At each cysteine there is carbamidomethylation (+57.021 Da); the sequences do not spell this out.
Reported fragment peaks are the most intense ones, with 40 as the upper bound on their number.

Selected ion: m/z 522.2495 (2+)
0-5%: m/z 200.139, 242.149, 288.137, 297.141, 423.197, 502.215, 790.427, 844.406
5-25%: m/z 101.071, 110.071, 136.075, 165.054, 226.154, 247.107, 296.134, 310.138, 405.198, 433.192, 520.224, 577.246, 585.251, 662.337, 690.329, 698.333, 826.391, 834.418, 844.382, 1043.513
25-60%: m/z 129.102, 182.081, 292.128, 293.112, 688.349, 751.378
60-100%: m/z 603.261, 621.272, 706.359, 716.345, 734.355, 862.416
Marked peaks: y1 (182.081), y2 (310.138), b3 (296.134), b4 (433.192), b5 (520.224), b6 (621.272), b7 (734.355), b8 (862.416), y2-H2O (292.128), y2-NH3 (293.112), b5-H2O (502.215), b6-H2O (603.261), b7-H2O (716.345), b8-H2O (844.406), b8-NH3^2 (423.197), a4 (405.198), a7 (706.359), a8 (834.418), internal IQ (242.149), imm Q (101.071), imm H (110.071), imm Y (136.075)
Leading candidate: TGHHSTIQY
Certainty: 0.99
Alternatives: none close
Matched intensity: 76% | Bonds covered: 6 of 8 | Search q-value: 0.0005 | Protein match: Apoptotic protease-activating factor 1 (APAF1, O14727) | Precursor neutral mass: 1042.484 Da

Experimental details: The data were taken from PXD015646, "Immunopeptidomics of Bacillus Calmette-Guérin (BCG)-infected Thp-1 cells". PMA-differentiated THP-1 cells infected with BCG-GFP; lysis, immunoprecipitation with W6/32 (HLA class I), acid elution, RP-HPLC cleanup into two pooled fractions (odd/even); nanoLC-MS/MS on Orbitrap Fusion Lumos, HCD, searched with no enzyme specificity. Sample conditions: organism: Homo sapiens infected with Mycobacterium bovis BCG; strain: THP-1; material: macrophage-like cells (PMA-differentiated); treatment: infection with BCG-GFP; extract: HLA class I-bound peptides (W6/32 immunoprecipitation); fraction: pooled odd HPLC fractions. Enzyme field: none; sample not digested. The measurements were made on Orbitrap Fusion Lumos.